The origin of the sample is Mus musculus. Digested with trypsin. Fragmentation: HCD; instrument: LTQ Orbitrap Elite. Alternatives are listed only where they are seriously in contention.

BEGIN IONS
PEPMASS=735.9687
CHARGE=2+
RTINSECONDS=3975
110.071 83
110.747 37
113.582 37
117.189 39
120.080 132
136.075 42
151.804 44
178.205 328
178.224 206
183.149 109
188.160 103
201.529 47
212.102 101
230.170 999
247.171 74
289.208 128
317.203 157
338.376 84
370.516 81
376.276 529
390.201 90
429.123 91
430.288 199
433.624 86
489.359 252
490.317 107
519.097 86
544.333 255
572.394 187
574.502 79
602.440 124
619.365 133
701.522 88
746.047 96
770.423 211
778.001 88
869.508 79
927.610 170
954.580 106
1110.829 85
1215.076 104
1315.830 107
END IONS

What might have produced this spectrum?
(+229.16)-SLNPEVLLK(+229.16)
Probability correct: 99%

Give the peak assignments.
230.170 = cleaved tag, 289.208 = a1, 317.203 = b1, 376.276 = y1, 430.288 = b2, 489.359 = y2, 544.333 = b3, 602.440 = y3, 701.522 = y4, 770.423 = b5, 869.508 = b6, 927.610 = y6

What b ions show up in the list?
b1, b2, b3, b5 and b6.

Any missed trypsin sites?
No site was missed.

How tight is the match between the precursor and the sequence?
The error is +0.4 ppm relative to the theoretical m/z of 735.9684.

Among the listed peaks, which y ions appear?
y1, y2, y3, y4 and y6.